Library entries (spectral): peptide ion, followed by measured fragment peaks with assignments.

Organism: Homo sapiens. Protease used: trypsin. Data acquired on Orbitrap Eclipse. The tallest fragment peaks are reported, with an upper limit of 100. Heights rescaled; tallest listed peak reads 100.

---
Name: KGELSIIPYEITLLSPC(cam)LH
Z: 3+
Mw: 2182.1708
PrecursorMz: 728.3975
ms2:
- {peak_mz: 110.20, y: 7}
- {peak_mz: 120.08, y: 9}
- {peak_mz: 136.08, y: 8, annotation: "Imm-Y"}
- {peak_mz: 147.11, y: 7}
- {peak_mz: 156.08, y: 18, annotation: "y1"}
- {peak_mz: 158.46, y: 5}
- {peak_mz: 160.38, y: 6}
- {peak_mz: 166.38, y: 6}
- {peak_mz: 187.14, y: 34, annotation: "internal-IT-CO"}
- {peak_mz: 197.13, y: 13, annotation: "internal-IT-H2O"}
- {peak_mz: 201.44, y: 6}
- {peak_mz: 215.14, y: 34, annotation: "internal-IT"}
- {peak_mz: 226.12, y: 7}
- {peak_mz: 233.13, y: 7}
- {peak_mz: 258.09, y: 7, annotation: "internal-PC(cam)"}
- {peak_mz: 269.16, y: 13, annotation: "y2"}
- {peak_mz: 279.13, y: 14}
- {peak_mz: 314.21, y: 8, annotation: "internal-LSI"}
- {peak_mz: 359.81, y: 6}
- {peak_mz: 390.17, y: 30, annotation: "internal-PYE"}
- {peak_mz: 419.76, y: 8, annotation: "b8²⁺"}
- {peak_mz: 429.19, y: 9, annotation: "y3"}
- {peak_mz: 458.21, y: 10, annotation: "internal-LSPC(cam)"}
- {peak_mz: 497.80, y: 12}
- {peak_mz: 526.24, y: 66, annotation: "y4"}
- {peak_mz: 565.81, y: 13, annotation: "b10²⁺"}
- {peak_mz: 571.30, y: 8}
- {peak_mz: 586.29, y: 13}
- {peak_mz: 613.28, y: 57, annotation: "y5"}
- {peak_mz: 616.34, y: 7}
- {peak_mz: 628.37, y: 13, annotation: "b6"}
- {peak_mz: 663.87, y: 16, annotation: "b12-H2O²⁺"}
- {peak_mz: 672.88, y: 21, annotation: "b12²⁺"}
- {peak_mz: 673.37, y: 15}
- {peak_mz: 708.34, y: 8, annotation: "y6-H2O"}
- {peak_mz: 726.36, y: 54, annotation: "y6"}
- {peak_mz: 741.45, y: 100, annotation: "b7"}
- {peak_mz: 837.92, y: 13}
- {peak_mz: 839.45, y: 31, annotation: "y7"}
- {peak_mz: 935.97, y: 31}
- {peak_mz: 940.49, y: 37, annotation: "y8"}
- {peak_mz: 946.87, y: 9}
- {peak_mz: 954.90, y: 7}
- {peak_mz: 974.51, y: 7}
- {peak_mz: 1001.58, y: 28, annotation: "b9"}
- {peak_mz: 1002.56, y: 12}
- {peak_mz: 1109.54, y: 7}
- {peak_mz: 1130.61, y: 88, annotation: "b10"}
- {peak_mz: 1216.62, y: 9}
- {peak_mz: 1243.69, y: 21, annotation: "b11"}
- {peak_mz: 1326.74, y: 24, annotation: "b12-H2O"}
- {peak_mz: 1327.71, y: 18, annotation: "b12-NH3"}
- {peak_mz: 1344.73, y: 19}
Conf.: 99%

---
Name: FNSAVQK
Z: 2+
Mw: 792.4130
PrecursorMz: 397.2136
ms2:
- {peak_mz: 84.08, y: 11, annotation: "Imm-K-NH3"}
- {peak_mz: 86.10, y: 15}
- {peak_mz: 100.64, y: 5}
- {peak_mz: 101.07, y: 7, annotation: "Imm-Q"}
- {peak_mz: 104.05, y: 5}
- {peak_mz: 110.07, y: 41}
- {peak_mz: 112.09, y: 4}
- {peak_mz: 120.08, y: 100, annotation: "Imm-F"}
- {peak_mz: 129.10, y: 30, annotation: "y1-H2O"}
- {peak_mz: 130.09, y: 8, annotation: "y1-NH3"}
- {peak_mz: 136.08, y: 45}
- {peak_mz: 147.11, y: 10, annotation: "y1"}
- {peak_mz: 169.10, y: 6}
- {peak_mz: 175.09, y: 6}
- {peak_mz: 175.12, y: 18}
- {peak_mz: 181.51, y: 9}
- {peak_mz: 192.55, y: 6}
- {peak_mz: 200.14, y: 5}
- {peak_mz: 217.10, y: 16}
- {peak_mz: 221.10, y: 12}
- {peak_mz: 226.16, y: 10}
- {peak_mz: 228.13, y: 7}
- {peak_mz: 236.16, y: 5}
- {peak_mz: 240.13, y: 5}
- {peak_mz: 240.24, y: 5}
- {peak_mz: 244.16, y: 6}
- {peak_mz: 245.09, y: 9, annotation: "b2-NH3"}
- {peak_mz: 249.10, y: 11}
- {peak_mz: 252.11, y: 10}
- {peak_mz: 254.13, y: 6}
- {peak_mz: 258.14, y: 21, annotation: "y2-NH3"}
- {peak_mz: 262.12, y: 8, annotation: "b2"}
- {peak_mz: 264.67, y: 5}
- {peak_mz: 273.12, y: 11, annotation: "internal-NSA"}
- {peak_mz: 275.17, y: 18, annotation: "y2"}
- {peak_mz: 283.14, y: 7}
- {peak_mz: 289.16, y: 13}
- {peak_mz: 300.66, y: 6}
- {peak_mz: 337.75, y: 5}
- {peak_mz: 351.17, y: 6}
- {peak_mz: 372.19, y: 6, annotation: "internal-NSAV"}
- {peak_mz: 374.24, y: 8, annotation: "y3"}
- {peak_mz: 375.17, y: 8}
- {peak_mz: 400.19, y: 7}
- {peak_mz: 417.22, y: 8}
- {peak_mz: 422.22, y: 8}
- {peak_mz: 444.29, y: 7}
- {peak_mz: 509.30, y: 6}
- {peak_mz: 532.31, y: 27, annotation: "y5"}
- {peak_mz: 543.36, y: 15}
- {peak_mz: 545.30, y: 10}
- {peak_mz: 582.31, y: 6}
- {peak_mz: 612.27, y: 25}
- {peak_mz: 629.33, y: 19, annotation: "y6-NH3"}
- {peak_mz: 640.38, y: 6}
- {peak_mz: 646.35, y: 14, annotation: "y6"}
- {peak_mz: 657.41, y: 45}
- {peak_mz: 668.37, y: 6}
Conf.: 98%

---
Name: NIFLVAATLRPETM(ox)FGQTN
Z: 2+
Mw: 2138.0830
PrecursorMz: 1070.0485
ms2:
- {peak_mz: 107.96, y: 8}
- {peak_mz: 112.69, y: 7}
- {peak_mz: 120.07, y: 8}
- {peak_mz: 120.08, y: 16, annotation: "Imm-F"}
- {peak_mz: 125.98, y: 7}
- {peak_mz: 132.58, y: 7}
- {peak_mz: 134.90, y: 7}
- {peak_mz: 136.08, y: 21}
- {peak_mz: 155.08, y: 10}
- {peak_mz: 181.51, y: 96}
- {peak_mz: 183.15, y: 16}
- {peak_mz: 186.09, y: 10}
- {peak_mz: 191.48, y: 8}
- {peak_mz: 195.57, y: 7}
- {peak_mz: 200.14, y: 40, annotation: "a2"}
- {peak_mz: 210.02, y: 36}
- {peak_mz: 215.14, y: 10}
- {peak_mz: 228.13, y: 50, annotation: "b2"}
- {peak_mz: 234.11, y: 16, annotation: "y2"}
- {peak_mz: 240.10, y: 10}
- {peak_mz: 240.14, y: 9}
- {peak_mz: 244.17, y: 17}
- {peak_mz: 261.16, y: 16}
- {peak_mz: 292.13, y: 17}
- {peak_mz: 301.19, y: 24}
- {peak_mz: 344.16, y: 8, annotation: "y3-H2O"}
- {peak_mz: 347.21, y: 7, annotation: "a3"}
- {peak_mz: 349.15, y: 8}
- {peak_mz: 371.19, y: 9}
- {peak_mz: 372.71, y: 7}
- {peak_mz: 375.20, y: 72, annotation: "b3"}
- {peak_mz: 384.15, y: 9}
- {peak_mz: 429.25, y: 15}
- {peak_mz: 457.17, y: 9}
- {peak_mz: 458.24, y: 33}
- {peak_mz: 470.26, y: 9}
- {peak_mz: 482.23, y: 19}
- {peak_mz: 486.75, y: 9}
- {peak_mz: 488.29, y: 37, annotation: "b4"}
- {peak_mz: 535.28, y: 50}
- {peak_mz: 557.31, y: 42}
- {peak_mz: 563.79, y: 16}
- {peak_mz: 566.25, y: 9, annotation: "y5"}
- {peak_mz: 581.30, y: 16}
- {peak_mz: 587.35, y: 13, annotation: "b5"}
- {peak_mz: 599.31, y: 18}
- {peak_mz: 637.20, y: 10}
- {peak_mz: 683.84, y: 8}
- {peak_mz: 704.37, y: 11}
- {peak_mz: 761.40, y: 24}
- {peak_mz: 769.37, y: 10}
- {peak_mz: 802.40, y: 11}
- {peak_mz: 818.41, y: 25}
- {peak_mz: 883.41, y: 10}
- {peak_mz: 911.34, y: 12}
- {peak_mz: 915.47, y: 80}
- {peak_mz: 972.50, y: 40}
- {peak_mz: 976.44, y: 11, annotation: "y9-CH4SO"}
- {peak_mz: 1008.34, y: 10}
- {peak_mz: 1025.38, y: 34}
- {peak_mz: 1040.44, y: 22, annotation: "y9"}
- {peak_mz: 1099.66, y: 80, annotation: "b10"}
- {peak_mz: 1126.56, y: 58}
- {peak_mz: 1132.54, y: 11, annotation: "y10-CH4SO"}
- {peak_mz: 1179.53, y: 9, annotation: "y10-NH3"}
- {peak_mz: 1183.59, y: 100}
- {peak_mz: 1196.54, y: 22, annotation: "y10"}
- {peak_mz: 1218.51, y: 11}
- {peak_mz: 1235.52, y: 31}
- {peak_mz: 1254.63, y: 26}
- {peak_mz: 1293.61, y: 12}
- {peak_mz: 1311.64, y: 100}
- {peak_mz: 1325.74, y: 15, annotation: "b12"}
- {peak_mz: 1346.67, y: 13, annotation: "y12-CH4SO"}
- {peak_mz: 1348.57, y: 12}
- {peak_mz: 1393.63, y: 10, annotation: "y12-NH3"}
- {peak_mz: 1410.67, y: 35, annotation: "y12"}
- {peak_mz: 1417.71, y: 26, annotation: "y13-CH4SO"}
- {peak_mz: 1422.69, y: 30}
- {peak_mz: 1439.70, y: 20}
- {peak_mz: 1471.72, y: 11}
- {peak_mz: 1481.72, y: 24, annotation: "y13"}
- {peak_mz: 1488.75, y: 40, annotation: "y14-CH4SO"}
- {peak_mz: 1535.73, y: 16, annotation: "y14-NH3"}
- {peak_mz: 1552.74, y: 45, annotation: "y14"}
- {peak_mz: 1573.82, y: 12, annotation: "b14"}
- {peak_mz: 1587.83, y: 22}
- {peak_mz: 1588.81, y: 18}
- {peak_mz: 1602.79, y: 25}
- {peak_mz: 1651.80, y: 21, annotation: "y15"}
- {peak_mz: 1652.82, y: 24}
- {peak_mz: 1720.94, y: 10, annotation: "b15"}
- {peak_mz: 1859.89, y: 14}
Conf.: 99%